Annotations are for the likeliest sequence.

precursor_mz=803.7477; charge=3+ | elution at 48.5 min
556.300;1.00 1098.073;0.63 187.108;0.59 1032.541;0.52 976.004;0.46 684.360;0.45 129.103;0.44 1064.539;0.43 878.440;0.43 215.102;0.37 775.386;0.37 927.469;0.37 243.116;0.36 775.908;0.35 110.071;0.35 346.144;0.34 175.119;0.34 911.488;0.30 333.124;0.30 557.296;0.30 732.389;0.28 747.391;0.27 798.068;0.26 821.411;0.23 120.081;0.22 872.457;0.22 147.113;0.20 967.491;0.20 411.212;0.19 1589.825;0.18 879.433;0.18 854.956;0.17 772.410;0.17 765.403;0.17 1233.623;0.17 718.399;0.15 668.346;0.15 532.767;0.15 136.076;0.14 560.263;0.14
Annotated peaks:
175.119 y1
556.300 y4
684.360 y5
821.411 y6
411.212 y6^2
878.440 y7
1064.539 y9
532.767 y9^2
911.488 y15^2
1032.541 y17^2
1098.073 y18^2
765.403 y19^3
215.102 b2
346.144 b3
560.263 b9^2
927.469 b16^2
976.004 b17^2
772.410 y13-NH3^2
967.491 b17-NH3^2
187.108 a2
798.068 prec-NH3^3
110.071 immonium H
120.081 immonium F
Rank 1: DVMLENFRNLLSVGHQPFHR (0.99)
PTMs: none | Mass error: +1.7 ppm | Backbone bonds with an ion: 12 of 19 | Precursor neutral mass: 2408.221 Da | Order not fixed by the main ion series: L4-E5, N6-N9, S12-V13, F18-H19

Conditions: Frag. method: HCD. Sample: chemically synthesised peptides.